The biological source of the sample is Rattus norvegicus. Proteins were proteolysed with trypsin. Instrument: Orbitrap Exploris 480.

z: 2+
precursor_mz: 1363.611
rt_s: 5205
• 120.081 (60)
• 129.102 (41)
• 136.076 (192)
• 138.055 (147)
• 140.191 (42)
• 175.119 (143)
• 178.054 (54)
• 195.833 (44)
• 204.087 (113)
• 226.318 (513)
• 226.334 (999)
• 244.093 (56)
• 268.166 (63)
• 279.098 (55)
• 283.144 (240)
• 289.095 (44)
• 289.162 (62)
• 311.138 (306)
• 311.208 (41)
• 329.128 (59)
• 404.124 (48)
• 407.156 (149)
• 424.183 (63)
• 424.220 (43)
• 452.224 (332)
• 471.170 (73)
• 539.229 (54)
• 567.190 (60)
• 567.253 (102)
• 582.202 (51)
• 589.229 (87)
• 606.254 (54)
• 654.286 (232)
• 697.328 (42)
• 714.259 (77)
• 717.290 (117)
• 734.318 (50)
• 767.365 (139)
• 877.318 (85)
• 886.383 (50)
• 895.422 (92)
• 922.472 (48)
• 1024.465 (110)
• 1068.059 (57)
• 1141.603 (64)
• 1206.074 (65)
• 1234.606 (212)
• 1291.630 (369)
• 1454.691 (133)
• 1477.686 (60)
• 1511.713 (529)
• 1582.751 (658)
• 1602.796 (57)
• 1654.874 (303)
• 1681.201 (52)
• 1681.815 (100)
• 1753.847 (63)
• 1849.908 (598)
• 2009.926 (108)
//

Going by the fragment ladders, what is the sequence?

Precursor m/z = 1363.611, charge = 2+, neutral mass = 2725.207 Da.

With water plus a proton (19.018) as the starting point, the y ladder from the C-terminus reads:
y1 175.119: +156.101 = R
y2 289.162: +114.043 = N
y3 452.224: +163.062 = Y
y4 567.253: +115.029 = D
y5 654.286: +87.033 = S
y6 767.365: +113.079 = L/I
y7 895.422: +128.057 = Q
y8 1024.465: +129.043 = E
y10 1234.606: +210.141 = perhaps L/I + P (order unknown)
y11 1291.630: +57.024 = G
y12 1454.691: +163.061 = Y
y13 1511.713: +57.022 = G
y14 1582.751: +71.038 = A
y15 1681.815: +99.064 = V
y17 1849.908: +168.093 = perhaps A + P (order unknown)
y18 2009.926: +160.018 = C(+57.02)
Beyond the last y ion, up to the whole peptide (MH+): 716.29 = a gap, left open

b series (read from the N-terminus; start 1.007, a proton):
b2 311.138: +310.131 = perhaps F + Y (order unknown)
b4 589.229: +278.091 = perhaps D + Y, or F + M, or M + M(+15.99) (order unknown)
b5 717.290: +128.061 = Q
b6 877.318: +160.028 = C(+57.02)

From these steps alone: [310.131 Da][278.091 Da]QC(+57.02)[168.093 Da]VAGYG[210.141 Da]EQLSDYNR. Read L as L or I.

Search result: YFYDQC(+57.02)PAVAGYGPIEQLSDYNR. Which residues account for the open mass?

Gap 310.131 -> YF (310.132)
Gap 278.091 -> YD (278.090)
Gap 168.093 -> PA (168.090)
Gap 210.141 -> PI (210.137)
Its calculated mass is 2725.212 Da, and the precursor gives 2725.207.

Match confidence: near certain
Assigned peaks: y(14)+ at 1582.751, y(17)+ at 1849.908, y(13)+ at 1511.713, y(11)+ at 1291.630, y(3)+ at 452.224, b(2)+ at 311.138, a(2)+ at 283.144, y(5)+ at 654.286, y(10)+ at 1234.606, imm. Y at 136.076, internal YDQ at 407.156, y(1)+ at 175.119, y(6)+ at 767.365, y(12)+ at 1454.691, b(5)+ at 717.290, y(8)+ at 1024.465, y(18)+ at 2009.926, y(4)+ at 567.253, y(15)+ at 1681.815, y(7)+ at 895.422, b(4)+ at 589.229, b(6)+ at 877.318, internal PAV at 268.166, y(2)+ at 289.162, internal YDQC(+57.02) at 567.190, imm. F at 120.081, internal C(+57.02)PA at 329.128, internal DQ at 244.093, internal YD at 279.098, internal DQC(+57.02) at 404.124, internal QC(+57.02) at 289.095